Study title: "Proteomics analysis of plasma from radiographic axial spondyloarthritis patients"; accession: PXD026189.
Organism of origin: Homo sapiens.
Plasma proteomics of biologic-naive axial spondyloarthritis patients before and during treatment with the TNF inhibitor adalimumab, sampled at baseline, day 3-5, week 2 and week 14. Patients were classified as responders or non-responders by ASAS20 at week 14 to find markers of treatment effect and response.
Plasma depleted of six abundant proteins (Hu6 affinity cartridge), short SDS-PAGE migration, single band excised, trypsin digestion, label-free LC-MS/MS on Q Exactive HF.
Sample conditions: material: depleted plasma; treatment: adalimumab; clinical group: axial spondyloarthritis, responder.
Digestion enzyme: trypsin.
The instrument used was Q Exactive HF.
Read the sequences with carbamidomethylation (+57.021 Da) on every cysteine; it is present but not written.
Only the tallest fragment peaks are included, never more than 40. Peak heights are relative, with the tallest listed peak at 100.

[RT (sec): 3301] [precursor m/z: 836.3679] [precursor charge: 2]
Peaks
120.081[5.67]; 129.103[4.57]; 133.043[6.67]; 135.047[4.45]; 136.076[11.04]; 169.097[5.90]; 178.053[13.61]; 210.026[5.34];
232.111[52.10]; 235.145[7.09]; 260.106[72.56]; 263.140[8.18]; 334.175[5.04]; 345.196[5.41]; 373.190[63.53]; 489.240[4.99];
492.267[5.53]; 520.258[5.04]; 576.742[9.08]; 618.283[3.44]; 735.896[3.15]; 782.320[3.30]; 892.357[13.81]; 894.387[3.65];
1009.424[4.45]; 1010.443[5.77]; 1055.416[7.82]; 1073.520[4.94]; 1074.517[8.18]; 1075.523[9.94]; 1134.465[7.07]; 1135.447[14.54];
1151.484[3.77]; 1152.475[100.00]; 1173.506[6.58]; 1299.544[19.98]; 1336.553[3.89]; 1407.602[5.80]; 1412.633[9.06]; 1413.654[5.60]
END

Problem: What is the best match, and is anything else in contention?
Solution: CVLFPYGGCQ(deam)GNGNK
Confidence: 0.90
Competing matches: CVLFPYGGCQGN(deam)GNK, probability 0.05
The site of the modification is ambiguous.

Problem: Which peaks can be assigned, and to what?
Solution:
120.081,immonium F
129.103,y1-H2O
133.043,a1
136.076,immonium Y
232.111,a2
260.106,b2
345.196,a3
373.190,b3
489.240,y5
492.267,a4
520.258,b4
576.742,y11++
618.283,y6
892.357,y9
1055.416,y10
1135.447,y11-NH3
1152.475,y11
1299.544,y12
1336.553,b12-H2O
1412.633,y13

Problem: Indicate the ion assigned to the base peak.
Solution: The m/z 1152.475 peak is y11, meaning the last 11 residues (PYGGCQGNGNK), charge 1+.

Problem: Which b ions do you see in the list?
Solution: b2, b3 and b4.